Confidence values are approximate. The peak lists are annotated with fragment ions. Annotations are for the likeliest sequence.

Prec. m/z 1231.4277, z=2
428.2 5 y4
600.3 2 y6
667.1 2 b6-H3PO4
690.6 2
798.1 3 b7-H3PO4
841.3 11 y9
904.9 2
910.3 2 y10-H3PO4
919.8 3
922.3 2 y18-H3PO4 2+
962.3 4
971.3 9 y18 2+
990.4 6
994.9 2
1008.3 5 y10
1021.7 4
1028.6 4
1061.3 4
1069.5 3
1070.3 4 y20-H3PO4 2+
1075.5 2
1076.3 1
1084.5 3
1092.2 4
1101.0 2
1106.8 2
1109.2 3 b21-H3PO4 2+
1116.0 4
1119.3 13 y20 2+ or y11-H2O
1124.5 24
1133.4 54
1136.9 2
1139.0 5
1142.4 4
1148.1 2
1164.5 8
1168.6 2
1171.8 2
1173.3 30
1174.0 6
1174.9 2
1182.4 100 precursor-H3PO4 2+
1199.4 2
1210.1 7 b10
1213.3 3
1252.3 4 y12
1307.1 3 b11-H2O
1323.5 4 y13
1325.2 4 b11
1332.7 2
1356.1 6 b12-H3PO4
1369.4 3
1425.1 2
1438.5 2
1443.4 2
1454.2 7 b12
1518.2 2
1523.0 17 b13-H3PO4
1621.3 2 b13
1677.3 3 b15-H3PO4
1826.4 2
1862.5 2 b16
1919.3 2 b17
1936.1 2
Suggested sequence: S[+79.9663]GS[+79.9663]EDEMKDADES[+79.9663]PGSGDAPLK
Conf.: highly likely, 85%
Other contenders: n/a
Modifications: phosphorylation on S1, phosphorylation on S3 and phosphorylation on S13
Calculated monoisotopic mass: 2460.8318 Da
Intensity explained: 51%
Source protein: Calmegin (Clgn, P52194)
Organism: Mus musculus
Observed mass: 2460.841 Da
Residues whose order the peaks leave open: S1-E4, D5-D9, P14-S16, A19-K22

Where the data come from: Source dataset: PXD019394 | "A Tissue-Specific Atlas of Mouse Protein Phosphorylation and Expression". The sample was obtained from Mus musculus. Sample conditions: run type: fraction series; material: testis; extract: phosphopeptides, SCX-IMAC enrichment; fraction: 2. Protease used: trypsin. Spectra were recorded on LTQ Orbitrap using CID fragmentation. The fragment scans are low resolution (about ±0.5 m/z).